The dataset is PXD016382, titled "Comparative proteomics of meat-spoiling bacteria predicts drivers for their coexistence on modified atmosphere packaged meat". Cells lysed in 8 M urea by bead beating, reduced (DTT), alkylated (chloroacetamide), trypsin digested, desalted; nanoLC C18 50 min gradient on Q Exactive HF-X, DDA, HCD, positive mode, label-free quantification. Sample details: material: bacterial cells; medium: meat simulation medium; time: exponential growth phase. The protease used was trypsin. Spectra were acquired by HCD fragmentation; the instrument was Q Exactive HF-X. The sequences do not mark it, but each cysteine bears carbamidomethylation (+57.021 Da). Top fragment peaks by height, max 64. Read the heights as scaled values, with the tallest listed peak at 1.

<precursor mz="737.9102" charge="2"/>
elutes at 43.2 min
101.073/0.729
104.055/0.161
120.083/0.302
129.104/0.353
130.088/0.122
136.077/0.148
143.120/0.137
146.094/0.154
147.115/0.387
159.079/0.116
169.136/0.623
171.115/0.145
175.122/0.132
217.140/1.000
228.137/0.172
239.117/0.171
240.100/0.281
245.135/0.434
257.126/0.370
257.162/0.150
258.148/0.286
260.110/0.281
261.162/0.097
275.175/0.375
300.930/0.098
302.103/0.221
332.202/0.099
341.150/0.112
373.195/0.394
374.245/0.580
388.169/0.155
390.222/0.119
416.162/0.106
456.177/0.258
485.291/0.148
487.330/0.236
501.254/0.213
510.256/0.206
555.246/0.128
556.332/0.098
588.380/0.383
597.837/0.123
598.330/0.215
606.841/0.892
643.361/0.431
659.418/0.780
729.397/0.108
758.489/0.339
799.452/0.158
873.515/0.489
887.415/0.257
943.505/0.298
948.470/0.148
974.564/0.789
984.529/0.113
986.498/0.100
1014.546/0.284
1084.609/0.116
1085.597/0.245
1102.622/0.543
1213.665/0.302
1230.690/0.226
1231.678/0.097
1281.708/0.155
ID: LMQQTDVATIVQK (prob. 0.99)
Mods: none
Mass error: +13.4 ppm
Matched intensity: 66%
Backbone bonds with an ion: 11 of 12
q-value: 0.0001
Protein: MurR/RpiR family transcriptional regulator (RAK27_01590, A0AAW9K0N9)
Position in protein: 97-109
Measured neutral mass: 1473.806 Da
Fragment annotation: 101.073 = imm Q | 104.055 = imm M | 129.104 = y1-H2O | 130.088 = y1-NH3 | 143.120 = int. VA-CO | 147.115 = y1 | 171.115 = int. VA | 217.140 = a2 | 228.137 = int. VQ | 245.135 = b2 | 257.126 = int. QQ | 257.162 = y2-H2O | 258.148 = y2-NH3 | 260.110 = int. MQ | 275.175 = y2 | 373.195 = b3 | 374.245 = y3 | 388.169 = int. MQQ | 487.330 = y4 | 501.254 = b4 | 588.380 = y5 | 606.841 = y11-H2O++ | 659.418 = y6 | 729.397 = prec-NH3++ | 758.489 = y7 | 873.515 = y8 | 974.564 = y9 | 1084.609 = y10-H2O | 1085.597 = y10-NH3 | 1102.622 = y10 | 1213.665 = y11-NH3 | 1230.690 = y11